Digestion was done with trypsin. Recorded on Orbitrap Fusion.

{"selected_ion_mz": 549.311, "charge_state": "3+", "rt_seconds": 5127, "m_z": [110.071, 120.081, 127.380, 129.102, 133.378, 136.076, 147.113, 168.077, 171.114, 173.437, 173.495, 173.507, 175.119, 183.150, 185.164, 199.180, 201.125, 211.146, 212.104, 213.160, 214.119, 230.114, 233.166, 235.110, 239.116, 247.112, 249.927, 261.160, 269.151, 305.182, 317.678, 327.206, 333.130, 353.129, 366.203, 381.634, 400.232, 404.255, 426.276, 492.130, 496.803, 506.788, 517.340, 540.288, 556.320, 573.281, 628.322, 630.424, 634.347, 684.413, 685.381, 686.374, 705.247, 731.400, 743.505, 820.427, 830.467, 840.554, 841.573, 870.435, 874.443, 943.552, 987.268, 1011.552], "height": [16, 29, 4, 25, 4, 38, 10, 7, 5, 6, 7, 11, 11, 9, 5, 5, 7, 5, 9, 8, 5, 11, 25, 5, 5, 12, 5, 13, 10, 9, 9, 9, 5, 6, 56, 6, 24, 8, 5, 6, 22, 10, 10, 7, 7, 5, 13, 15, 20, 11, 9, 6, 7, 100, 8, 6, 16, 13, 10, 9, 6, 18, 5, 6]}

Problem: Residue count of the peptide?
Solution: Its length is 14 residues.

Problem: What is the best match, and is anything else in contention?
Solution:
  IFTQNVLVPPHPQR, 0.99

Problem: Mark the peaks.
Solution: 110.071 immonium H; 120.081 immonium F; 175.119 y1; 185.164 int(VL-CO); 212.104 int(TQ-H2O); 213.160 int(VL); 214.119 int(NV); 230.114 int(TQ); 233.166 a2; 261.160 b2; 269.151 y4++; 317.678 y5++; 327.206 int(NVL); 366.203 y6++; 400.232 y3; 426.276 int(NVLV); 634.347 y5; 731.400 y6; 830.467 y7; 943.552 y8

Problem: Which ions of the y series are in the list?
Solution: y1, y3, y4, y5, y6, y7 and y8.

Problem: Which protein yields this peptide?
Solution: Nephrocystin-4 (NPHP4, O75161), residues 7 to 20.